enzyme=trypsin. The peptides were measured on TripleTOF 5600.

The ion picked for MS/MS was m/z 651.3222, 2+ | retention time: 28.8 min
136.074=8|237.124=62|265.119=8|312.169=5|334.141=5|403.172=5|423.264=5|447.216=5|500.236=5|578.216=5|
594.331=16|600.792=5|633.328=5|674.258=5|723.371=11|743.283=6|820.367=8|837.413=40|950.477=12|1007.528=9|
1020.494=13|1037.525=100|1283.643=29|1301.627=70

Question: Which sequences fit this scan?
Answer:
- TYSINEGNYIK | 0.99

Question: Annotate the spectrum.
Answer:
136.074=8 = imm(Y)|237.124=62 = a2|265.119=8 = b2|312.169=5 = ?|334.141=5 = b3-H2O|403.172=5 = ?|423.264=5 = y3|447.216=5 = b4-H2O|500.236=5 = ?|578.216=5 = ?|
594.331=16 = y5|600.792=5 = y10^2+|633.328=5 = ?|674.258=5 = ?|723.371=11 = y6|743.283=6 = ?|820.367=8 = ?|837.413=40 = y7|950.477=12 = y8|1007.528=9 = ?|
1020.494=13 = y9-NH3|1037.525=100 = y9|1283.643=29 = ?|1301.627=70 = ?

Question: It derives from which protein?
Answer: Fructose-1,6-bisphosphatase class 1 (fbp, Q8XCF0, Escherichia coli), residues 202 to 212.